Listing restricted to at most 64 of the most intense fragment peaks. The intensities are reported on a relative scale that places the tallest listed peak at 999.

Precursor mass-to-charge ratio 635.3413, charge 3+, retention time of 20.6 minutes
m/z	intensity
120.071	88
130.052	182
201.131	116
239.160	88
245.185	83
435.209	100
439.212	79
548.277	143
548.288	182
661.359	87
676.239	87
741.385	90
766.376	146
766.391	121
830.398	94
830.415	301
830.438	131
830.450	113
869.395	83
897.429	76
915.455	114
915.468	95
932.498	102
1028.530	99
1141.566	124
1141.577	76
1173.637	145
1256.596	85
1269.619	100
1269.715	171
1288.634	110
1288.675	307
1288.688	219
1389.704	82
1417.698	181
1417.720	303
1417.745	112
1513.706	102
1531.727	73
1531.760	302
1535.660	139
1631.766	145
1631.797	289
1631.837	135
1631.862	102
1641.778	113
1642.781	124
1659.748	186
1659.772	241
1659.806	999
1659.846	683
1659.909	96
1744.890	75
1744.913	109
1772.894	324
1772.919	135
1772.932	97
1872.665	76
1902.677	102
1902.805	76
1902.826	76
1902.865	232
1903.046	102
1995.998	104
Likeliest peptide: LYRDIRDIQDENQLL (99%)
Modifications: none
Formula: C82H134N24O28
Calculated mass: 1902.9799 Da
Mass error: +11.6 ppm
Matched intensity: 41%
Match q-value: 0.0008
Assigned peaks: y2 245.185; b4 548.288; b5 661.359; b12^2 766.376; b13^2 830.415; b7-17 915.468; b7 932.498; b8-17 1028.530; b9 1173.637; b10 1288.675; a11 1389.704; b11 1417.698; b12-18 1513.706; b12 1531.760; a13 1631.797; b13-18 1641.778; b13-17 1642.781; b13 1659.806; a14 1744.890; b14 1772.894

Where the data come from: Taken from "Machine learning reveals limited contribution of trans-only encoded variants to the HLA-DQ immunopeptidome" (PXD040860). The origin of the sample is Homo sapiens. Conditions of this sample: run type: fraction series; strain: IHW09061; material: HLA-homozygous B lymphoblastoid cells; medium: RPMI with 15% fetal bovine serum and sodium pyruvate; extract: HLA-DQ-bound peptides (SPVL3 antibody affinity eluate); fraction: RP-HPLC fraction 21. The peptides under study were measured in the absence of a protease digestion step. Which instrument? TripleTOF 5600.